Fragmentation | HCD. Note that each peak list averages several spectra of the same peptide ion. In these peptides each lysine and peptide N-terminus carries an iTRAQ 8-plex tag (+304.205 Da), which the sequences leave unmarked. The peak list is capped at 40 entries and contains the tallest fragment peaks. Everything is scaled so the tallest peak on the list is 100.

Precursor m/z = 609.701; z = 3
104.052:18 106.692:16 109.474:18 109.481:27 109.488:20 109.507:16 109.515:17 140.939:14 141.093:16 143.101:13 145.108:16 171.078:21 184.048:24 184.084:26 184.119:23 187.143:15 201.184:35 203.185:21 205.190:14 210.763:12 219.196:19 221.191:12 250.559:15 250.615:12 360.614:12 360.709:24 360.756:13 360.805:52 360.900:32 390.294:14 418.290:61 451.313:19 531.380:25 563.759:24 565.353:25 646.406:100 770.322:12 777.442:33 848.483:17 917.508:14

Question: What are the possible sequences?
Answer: ILDMASITLNK
Conf.: confident
Next best: none found

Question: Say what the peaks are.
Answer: 104.052 Imm-M; 390.294 a1+; 418.290 b1+; 451.313 y1+; 531.380 b2+; 565.353 y2+; 646.406 b3+; 777.442 b4+; 848.483 b5+; 917.508 b6-H2O+

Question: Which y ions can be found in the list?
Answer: y1 and y2.